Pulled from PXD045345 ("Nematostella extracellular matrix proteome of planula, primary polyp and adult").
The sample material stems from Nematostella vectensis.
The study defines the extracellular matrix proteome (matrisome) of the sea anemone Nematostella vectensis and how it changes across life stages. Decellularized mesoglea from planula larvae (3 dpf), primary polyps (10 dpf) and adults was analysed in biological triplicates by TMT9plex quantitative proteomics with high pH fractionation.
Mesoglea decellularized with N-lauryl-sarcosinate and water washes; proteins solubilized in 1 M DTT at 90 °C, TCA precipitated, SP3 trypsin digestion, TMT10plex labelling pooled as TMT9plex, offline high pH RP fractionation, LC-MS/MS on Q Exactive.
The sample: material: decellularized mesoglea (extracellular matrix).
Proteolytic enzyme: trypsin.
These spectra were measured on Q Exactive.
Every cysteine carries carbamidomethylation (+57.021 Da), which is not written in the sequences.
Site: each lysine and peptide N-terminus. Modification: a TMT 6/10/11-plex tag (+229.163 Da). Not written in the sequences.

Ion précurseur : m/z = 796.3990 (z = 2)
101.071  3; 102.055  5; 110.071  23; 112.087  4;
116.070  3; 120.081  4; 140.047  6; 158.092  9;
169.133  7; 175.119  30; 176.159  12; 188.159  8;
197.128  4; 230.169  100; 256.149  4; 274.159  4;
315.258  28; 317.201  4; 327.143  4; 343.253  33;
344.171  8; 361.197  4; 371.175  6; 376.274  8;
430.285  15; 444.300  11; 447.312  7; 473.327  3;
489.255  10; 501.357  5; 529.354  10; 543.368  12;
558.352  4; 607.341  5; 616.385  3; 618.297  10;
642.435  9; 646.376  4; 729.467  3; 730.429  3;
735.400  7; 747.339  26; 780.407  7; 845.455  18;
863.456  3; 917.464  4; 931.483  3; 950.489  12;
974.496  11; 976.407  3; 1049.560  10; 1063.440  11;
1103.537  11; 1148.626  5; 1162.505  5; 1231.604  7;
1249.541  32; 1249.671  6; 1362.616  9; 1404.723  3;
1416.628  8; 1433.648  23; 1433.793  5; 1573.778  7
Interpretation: ISVSNDEEQWR (confident, 99%)
Modified residues: only the fixed ones; Formula: C65[13C]4H107N18[15N]O24; Error: -0.4 ppm; Matched intensity: 60%; Bond coverage: 10 of 10; Protein: Uncharacterized protein (NEMVEDRAFT_v1g210294, A7SCV1); Observed mass: 1590.783 Da; Residues whose order the peaks leave open: none
Assigned peaks: tag ion 230.169, b1 343.253, y10 1249.541, y1 175.119, a1 315.258, y5 747.339, b6 845.455, b2 430.285, b8 1103.537, b7 974.496, y8 1063.440, y4 618.297, y3 489.255, b3 529.354, y1-NH3 158.092, y2-NH3 344.171, b9 1231.604, imm(E) 102.055, y9 1162.505, a3 501.357, y2 361.197, imm(R-NH3) 112.087, imm(Q) 101.071, y7 976.407, b4 616.385, b5 730.429